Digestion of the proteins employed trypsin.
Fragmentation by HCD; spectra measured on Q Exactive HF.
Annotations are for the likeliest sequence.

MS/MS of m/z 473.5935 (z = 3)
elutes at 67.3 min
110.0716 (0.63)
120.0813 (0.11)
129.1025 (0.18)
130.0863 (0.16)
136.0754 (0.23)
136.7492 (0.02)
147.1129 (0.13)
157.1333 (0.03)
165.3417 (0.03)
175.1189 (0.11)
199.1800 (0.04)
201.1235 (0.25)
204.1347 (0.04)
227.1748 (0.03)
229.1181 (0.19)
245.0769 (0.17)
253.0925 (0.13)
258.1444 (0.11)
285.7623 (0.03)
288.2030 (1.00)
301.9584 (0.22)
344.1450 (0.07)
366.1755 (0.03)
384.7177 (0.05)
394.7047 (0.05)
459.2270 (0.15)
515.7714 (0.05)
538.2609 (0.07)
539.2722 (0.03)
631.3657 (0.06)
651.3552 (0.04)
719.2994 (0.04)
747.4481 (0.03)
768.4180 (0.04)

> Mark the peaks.
147.1129 (y1+ +K), 631.3657 (y5+), 768.4180 (y6+ +H), 384.7177 (y6++), 253.0925 (b2+ +HD), 366.1755 (b3+ +L), 538.2609 (b5+ +TA), 651.3552 (b6+ +I), 394.7047 (b7++ +H), 459.2270 (b8++ +E), 515.7714 (b9++ +I), 129.1025 (y1-H2O+), 130.0863 (y1-NH3+), 258.1444 (y2-H2O+), 110.0716 (immonium H)

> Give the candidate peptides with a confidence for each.
HDLTAIHEILEK, confident, 99%

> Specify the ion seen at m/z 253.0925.
Ion: b2+. m/z: 253.0925. Corresponds to the first 2 residues (HD), charge 1+.